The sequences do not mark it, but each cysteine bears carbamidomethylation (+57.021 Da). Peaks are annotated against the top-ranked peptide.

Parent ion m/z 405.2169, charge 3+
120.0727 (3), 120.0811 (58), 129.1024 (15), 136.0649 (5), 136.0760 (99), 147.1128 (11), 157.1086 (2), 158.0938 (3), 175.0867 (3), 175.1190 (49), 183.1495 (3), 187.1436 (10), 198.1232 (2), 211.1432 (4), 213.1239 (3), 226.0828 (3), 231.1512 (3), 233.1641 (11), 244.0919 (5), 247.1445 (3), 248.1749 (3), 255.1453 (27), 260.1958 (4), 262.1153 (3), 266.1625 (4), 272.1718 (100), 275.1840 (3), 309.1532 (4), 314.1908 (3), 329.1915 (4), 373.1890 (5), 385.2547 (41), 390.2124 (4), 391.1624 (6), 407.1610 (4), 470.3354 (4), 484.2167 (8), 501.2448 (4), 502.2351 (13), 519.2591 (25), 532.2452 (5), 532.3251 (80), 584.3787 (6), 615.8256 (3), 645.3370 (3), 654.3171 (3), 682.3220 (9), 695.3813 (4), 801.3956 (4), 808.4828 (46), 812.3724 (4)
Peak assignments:
175.1190,y(1) +R
272.1718,y(2) +P
385.2547,y(3) +I
532.3251,y(4) +F
695.3813,y(5) +Y
390.2124,b(3) +KFN
519.2591,b(4) +E
682.3220,b(5) +Y
157.1086,y(1)-H2O
158.0938,y(1)-NH3
255.1453,y(2)-NH3
373.1890,b(3)-NH3
501.2448,b(4)-H2O
502.2351,b(4)-NH3
812.3724,b(6)-NH3
248.1749,a(2)
183.1495,IP-CO internal
211.1432,IP internal
226.0828,NE-H2O internal
244.0919,NE internal
391.1624,FNE internal
120.0811,immonium F
136.0760,immonium Y
Peptide: KFNEYFIPR (confidence 0.99)
Error: -0.2 ppm
Share of listed intensity explained: 75%
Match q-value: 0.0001
From protein: Uncharacterized protein LOC113501095 isoform X1 (LOC113501095, A0A7E5WB21)
Position in protein: 91-99
Observed mass: 1212.629 Da

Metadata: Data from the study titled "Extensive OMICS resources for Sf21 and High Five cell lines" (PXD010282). Organisms in this study: Spodoptera frugiperda and Trichoplusia ni. Proteolytic enzyme: trypsin. These are deconvoluted peaks, so an ion of higher charge, the precursor included, can appear at its 1+ m/z.